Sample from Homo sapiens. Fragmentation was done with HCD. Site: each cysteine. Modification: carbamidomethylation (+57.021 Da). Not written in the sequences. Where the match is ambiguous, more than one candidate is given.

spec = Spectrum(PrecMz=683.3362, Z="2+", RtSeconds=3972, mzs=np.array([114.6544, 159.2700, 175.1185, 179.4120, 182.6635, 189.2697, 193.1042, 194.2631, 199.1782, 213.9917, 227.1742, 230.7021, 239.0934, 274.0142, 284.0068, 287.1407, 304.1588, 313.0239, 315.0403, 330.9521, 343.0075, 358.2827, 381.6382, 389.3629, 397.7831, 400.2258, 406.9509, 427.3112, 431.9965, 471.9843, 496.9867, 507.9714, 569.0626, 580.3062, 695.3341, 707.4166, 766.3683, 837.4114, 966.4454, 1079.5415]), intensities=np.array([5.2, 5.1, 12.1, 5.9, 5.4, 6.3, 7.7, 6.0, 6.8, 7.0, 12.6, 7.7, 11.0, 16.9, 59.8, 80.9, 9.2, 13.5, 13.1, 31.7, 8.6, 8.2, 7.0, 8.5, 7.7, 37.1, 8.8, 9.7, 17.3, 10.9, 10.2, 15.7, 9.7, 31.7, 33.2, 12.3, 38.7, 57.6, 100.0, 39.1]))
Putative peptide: (ac)-MLLEAADYLER
How sure: 99%
Modified residues: acetylation on the N-terminus; Elemental formula: C60H96N14O20S; Calculated monoisotopic mass: 1364.6646 Da; Error: -4.9 ppm; Explained intensity: 58%; Observed mass: 1364.658 Da; Stretches of unproven order: M1-L2, Y8-L9
Identified fragments:
175.1185: y1
304.1588: y2
580.3062: y4
695.3341: y5
766.3683: y6
837.4114: y7
966.4454: y8
1079.5415: y9
287.1407: b2
400.2258: b3
199.1782: int(LL-CO)
227.1742: int(LL)